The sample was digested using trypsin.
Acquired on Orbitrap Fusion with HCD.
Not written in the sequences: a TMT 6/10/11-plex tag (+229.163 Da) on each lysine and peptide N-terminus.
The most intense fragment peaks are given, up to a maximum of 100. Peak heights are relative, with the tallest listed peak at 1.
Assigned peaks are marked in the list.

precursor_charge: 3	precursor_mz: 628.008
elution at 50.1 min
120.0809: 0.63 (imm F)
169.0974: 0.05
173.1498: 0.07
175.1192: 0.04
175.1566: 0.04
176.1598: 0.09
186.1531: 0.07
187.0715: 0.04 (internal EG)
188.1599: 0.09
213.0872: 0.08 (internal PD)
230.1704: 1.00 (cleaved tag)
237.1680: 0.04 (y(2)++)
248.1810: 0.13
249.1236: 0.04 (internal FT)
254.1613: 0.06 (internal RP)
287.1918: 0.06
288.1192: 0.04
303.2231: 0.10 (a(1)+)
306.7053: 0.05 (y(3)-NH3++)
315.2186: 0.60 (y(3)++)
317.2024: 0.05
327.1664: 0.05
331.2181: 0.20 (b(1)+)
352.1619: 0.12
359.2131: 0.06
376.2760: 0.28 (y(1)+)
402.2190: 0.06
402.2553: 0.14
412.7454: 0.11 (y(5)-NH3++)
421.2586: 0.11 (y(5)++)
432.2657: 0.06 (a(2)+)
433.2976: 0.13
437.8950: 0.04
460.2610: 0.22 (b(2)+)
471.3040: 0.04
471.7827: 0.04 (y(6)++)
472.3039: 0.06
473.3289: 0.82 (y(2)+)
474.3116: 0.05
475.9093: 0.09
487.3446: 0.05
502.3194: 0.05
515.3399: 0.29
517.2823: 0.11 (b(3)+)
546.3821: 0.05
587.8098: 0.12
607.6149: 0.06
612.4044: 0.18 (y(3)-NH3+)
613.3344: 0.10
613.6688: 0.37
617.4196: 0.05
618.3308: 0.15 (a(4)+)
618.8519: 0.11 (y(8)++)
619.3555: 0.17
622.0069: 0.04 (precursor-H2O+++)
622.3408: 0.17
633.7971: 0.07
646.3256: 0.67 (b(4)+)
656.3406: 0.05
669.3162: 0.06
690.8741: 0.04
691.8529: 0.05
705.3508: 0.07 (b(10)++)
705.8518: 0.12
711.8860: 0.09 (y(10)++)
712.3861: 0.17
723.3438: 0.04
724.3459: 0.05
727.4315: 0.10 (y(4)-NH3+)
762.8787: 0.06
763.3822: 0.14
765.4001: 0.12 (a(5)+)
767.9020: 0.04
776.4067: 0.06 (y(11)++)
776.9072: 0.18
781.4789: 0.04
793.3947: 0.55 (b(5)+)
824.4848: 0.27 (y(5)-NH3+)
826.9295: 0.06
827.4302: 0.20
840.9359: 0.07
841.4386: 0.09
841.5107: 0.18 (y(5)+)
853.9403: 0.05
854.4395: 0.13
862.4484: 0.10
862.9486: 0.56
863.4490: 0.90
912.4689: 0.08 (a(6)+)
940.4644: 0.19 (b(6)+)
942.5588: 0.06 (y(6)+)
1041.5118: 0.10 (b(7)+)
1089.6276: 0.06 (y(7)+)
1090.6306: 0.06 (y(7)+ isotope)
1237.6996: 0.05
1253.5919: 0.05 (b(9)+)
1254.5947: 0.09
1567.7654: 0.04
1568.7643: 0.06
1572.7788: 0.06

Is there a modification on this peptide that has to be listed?
None.

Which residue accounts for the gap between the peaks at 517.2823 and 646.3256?
For a gap of 129.0433, the match is glutamate (E), with residue mass 129.0426.

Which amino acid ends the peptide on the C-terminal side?
Lysine (K).

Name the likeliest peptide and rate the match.
1. TEGEFFTPDRPK [almost certain]

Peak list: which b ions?
b1, b2, b3, b4, b5, b6, b7, b9 and b10.